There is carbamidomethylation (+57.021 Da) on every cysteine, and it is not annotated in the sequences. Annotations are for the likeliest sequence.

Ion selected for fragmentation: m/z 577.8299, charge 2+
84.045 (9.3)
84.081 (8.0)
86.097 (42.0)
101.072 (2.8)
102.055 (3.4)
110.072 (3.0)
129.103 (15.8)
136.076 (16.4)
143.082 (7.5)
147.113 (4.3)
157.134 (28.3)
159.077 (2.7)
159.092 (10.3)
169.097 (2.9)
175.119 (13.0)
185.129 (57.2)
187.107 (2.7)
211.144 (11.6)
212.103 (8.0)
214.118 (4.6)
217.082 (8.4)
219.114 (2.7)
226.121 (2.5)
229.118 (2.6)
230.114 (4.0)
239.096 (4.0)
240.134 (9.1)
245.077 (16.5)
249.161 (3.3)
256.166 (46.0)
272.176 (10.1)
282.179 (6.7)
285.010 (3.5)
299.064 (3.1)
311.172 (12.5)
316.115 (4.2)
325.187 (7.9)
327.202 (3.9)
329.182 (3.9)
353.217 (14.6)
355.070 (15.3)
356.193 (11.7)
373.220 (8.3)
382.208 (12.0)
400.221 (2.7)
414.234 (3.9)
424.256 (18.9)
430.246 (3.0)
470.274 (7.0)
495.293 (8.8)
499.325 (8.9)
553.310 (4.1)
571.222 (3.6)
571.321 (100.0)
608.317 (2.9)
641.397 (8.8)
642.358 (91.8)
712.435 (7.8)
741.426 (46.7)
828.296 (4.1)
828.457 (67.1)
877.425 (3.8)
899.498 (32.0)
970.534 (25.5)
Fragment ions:
571.321  y5
642.358  y6
828.457  y8
185.129  b2
741.426  y7
256.166  b3
86.097  immonium L/I
899.498  y9
157.134  a2
970.534  y10
175.119  y1
356.193  y3-NH3
495.293  b6-H2O
373.220  y3
212.103  int AAS-H2O
143.082  int AA
214.118  int AAA
553.310  y5-H2O
230.114  int AAS
414.234  b5
327.202  b4
329.182  int AASV
169.097  int AP
159.077  int AS
187.107  int SV
ID: LAAASVAPTPTR
Posterior probability: 0.99
PTMs: none; Elemental formula: C50H87N15O16; Calculated mass: 1153.6455 Da; Share of listed intensity explained: 68%; Cleavages seen: 8 of 11; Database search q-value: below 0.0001; Species: Verticillium dahliae; Measured neutral mass: 1153.645 Da; Stretches of unproven order: L1-A2, P8-T9, P10-T11

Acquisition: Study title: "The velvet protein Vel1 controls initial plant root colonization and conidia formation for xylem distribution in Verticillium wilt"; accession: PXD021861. The specimen is from Verticillium dahliae JR2. Recorded for this sample: strain: JR2; material: mycelium; medium: potato dextrose medium; time: 72 h growth; extract: GFP-Trap affinity pull-down. Digestion enzyme: trypsin. Data were collected on Q Exactive HF. Note that fragments of known charge are reported as if singly charged.